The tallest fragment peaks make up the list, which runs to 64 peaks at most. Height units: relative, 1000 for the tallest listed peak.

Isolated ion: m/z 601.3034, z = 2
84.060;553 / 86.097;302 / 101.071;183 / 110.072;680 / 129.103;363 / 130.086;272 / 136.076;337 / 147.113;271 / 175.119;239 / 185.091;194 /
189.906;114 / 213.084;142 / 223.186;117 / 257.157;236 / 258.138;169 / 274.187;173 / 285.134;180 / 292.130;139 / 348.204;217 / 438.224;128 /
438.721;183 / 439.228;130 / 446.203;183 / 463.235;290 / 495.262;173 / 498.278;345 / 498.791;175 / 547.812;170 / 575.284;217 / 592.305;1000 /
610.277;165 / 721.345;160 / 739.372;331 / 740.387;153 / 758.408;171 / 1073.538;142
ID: DPLHFPGYQK
Assignment confidence: very strong, 99%
Molecular formula: C57H80N14O15
Monoisotopic mass: 1200.5928 Da
Precursor mass error: -0.4 ppm
Intensity explained: 63%
Taxon: Streptococcus pneumoniae
Precursor neutral mass: 1200.592 Da
Stretches of unproven order: D1-P2, G7-Q9
Ion assignments: 147.113 [y1+], 495.262 [y4+], 592.305 [y5+], 739.372 [y6+], 438.721 [y7++], 213.084 [b2+], 463.235 [b4+], 129.103 [y1-H2O+], 130.086 [y1-NH3+], 575.284 [y5-NH3+], 185.091 [a2+], 285.134 [internal HF], 292.130 [internal YQ], 348.204 [internal PLH], 446.203 [internal PGYQ], 86.097 [Imm-L/I], 101.071 [Imm-Q], 110.072 [Imm-H], 136.076 [Imm-Y]

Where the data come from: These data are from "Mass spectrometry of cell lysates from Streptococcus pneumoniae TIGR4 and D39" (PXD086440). The study's record names Streptococcus pneumoniae TIGR4 and Streptococcus pneumoniae D39. Conditions of this sample: strain: TIGR4; genotype: wild type; material: cell lysate; extract: size-exclusion fractions 4-5, >10 kDa, SDS-PAGE band. The digest was prepared with trypsin. The instrument was Q Exactive HF.